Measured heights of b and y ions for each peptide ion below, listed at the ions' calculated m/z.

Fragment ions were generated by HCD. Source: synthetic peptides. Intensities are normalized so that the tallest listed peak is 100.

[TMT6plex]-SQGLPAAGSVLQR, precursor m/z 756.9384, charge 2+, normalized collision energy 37
175.12 42 y1
303.18 6 y2
317.20 27 b1
416.26 6 y3
445.26 24 b2
449.76 1 y9^2
502.28 66 b3
515.33 4 y4
602.36 2 y5
615.37 83 b4
659.38 9 y6
712.42 4 b5
730.42 9 y7
783.46 18 b6
801.46 7 y8
854.49 9 b7
898.51 100 y9
911.51 8 b8
998.55 23 b9
1011.59 8 y10
1068.62 25 y11
1097.62 13 b10
1196.67 14 y12
1210.70 6 b11

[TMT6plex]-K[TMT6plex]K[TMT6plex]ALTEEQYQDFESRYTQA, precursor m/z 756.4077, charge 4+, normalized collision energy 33
218.11 5 y2
294.22 2 b1^2
319.16 2 y3
376.94 2 b4^3
410.62 4 b5^3
453.64 11 b6^3
472.85 2 b2^2
496.65 32 b7^3
508.37 3 b3^2
539.34 100 b8^3
564.91 6 b4^2
587.43 1 b1
593.69 27 b9^3
615.43 6 b5^2
636.38 20 b10^3
638.33 4 y5
674.72 41 b11^3
679.95 17 b6^2
723.74 1 b12^3
725.36 29 y6
744.47 46 b7^2
766.76 1 b13^3
808.50 75 b8^2
847.80 7 b15^3
854.40 17 y7
890.03 16 b9^2
902.16 3 b16^3
935.84 8 b17^3
954.06 3 b10^2
978.53 2 b18^3
1001.47 16 y8
1011.58 11 b11^2
1116.50 24 y9
1244.55 10 y10
1407.62 3 y11

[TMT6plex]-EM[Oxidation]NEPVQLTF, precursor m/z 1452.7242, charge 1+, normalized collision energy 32
267.13 4 y2
359.21 35 b1
506.25 11 b2
508.28 4 y4
620.29 22 b3
704.40 15 y6
749.33 100 b4
833.44 4 y7
846.39 16 b5
945.45 42 b6
1073.51 56 b7
1186.60 29 b8
1287.65 11 b9

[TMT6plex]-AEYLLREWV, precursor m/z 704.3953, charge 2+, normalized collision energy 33
118.09 5 y1
301.21 46 b1
304.17 25 y2
430.25 60 b2
488.29 95 b6^2
552.82 100 b7^2
589.31 16 y4
593.31 38 b3
645.86 73 b8^2
702.39 12 y5
706.40 85 b4
815.48 15 y6
819.48 48 b5
978.54 40 y7
1107.58 30 y8

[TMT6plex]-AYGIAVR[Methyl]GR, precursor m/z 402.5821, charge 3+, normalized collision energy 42
175.12 34 y1
201.63 1 y3^2
232.14 31 y2
251.17 2 y4^2
286.68 4 y5^2
301.21 51 b1
343.23 3 y6^2
371.74 9 y7^2
402.26 2 y3
453.27 19 y8^2
464.27 44 b2
501.33 2 y4
521.29 100 b3
572.36 4 y5
634.38 22 b4
705.41 9 b5
742.47 5 y7
905.53 1 y8

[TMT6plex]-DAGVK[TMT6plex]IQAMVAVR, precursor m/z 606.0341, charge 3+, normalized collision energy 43
175.12 100 y1
274.19 6 y2
345.20 44 b1
416.23 13 b2
444.29 8 y4
465.29 62 b5^2
473.26 30 b3
521.84 30 b6^2
572.32 23 b4
575.33 7 y5
585.87 62 b7^2
621.38 81 b8^2
622.89 8 y9^2
646.37 13 y6
672.42 5 y10^2
686.90 50 b9^2
700.93 7 y11^2
736.44 38 b10^2
771.96 7 b11^2
774.43 20 y7
887.51 15 y8
1244.77 4 y9
1343.84 2 y10

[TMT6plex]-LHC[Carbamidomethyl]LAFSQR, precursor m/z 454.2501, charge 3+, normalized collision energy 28
175.12 8 y1
240.66 13 b2^2
269.14 3 y4^2
303.18 3 y2
320.68 100 b3^2
343.25 14 b1
377.22 40 b4^2
390.21 21 y3
412.74 29 b5^2
441.22 7 y7^2
480.31 47 b2
486.27 4 b6^2
509.75 1 y8^2
529.79 1 b7^2
537.28 60 y4
608.32 89 y5
640.34 14 b3
721.40 23 y6
753.43 2 b4
824.47 2 b5
881.43 5 y7

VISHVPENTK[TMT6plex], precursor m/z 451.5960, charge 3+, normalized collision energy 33
213.16 20 b2
239.17 10 y2^2
296.19 10 y3^2
376.28 100 y1
437.25 41 b4
477.32 51 y2
536.32 43 b5
591.37 41 y3
762.41 14 b7
817.46 77 y5

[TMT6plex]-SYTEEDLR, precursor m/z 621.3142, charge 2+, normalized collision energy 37
175.12 44 y1
288.20 100 y2
317.20 13 b1
403.23 10 y3
480.27 11 b2
532.27 9 y4
581.31 13 b3
661.32 3 y5
710.36 24 b4
762.36 6 y6
839.40 14 b5
925.43 9 y7
954.43 83 b6
1067.51 9 b7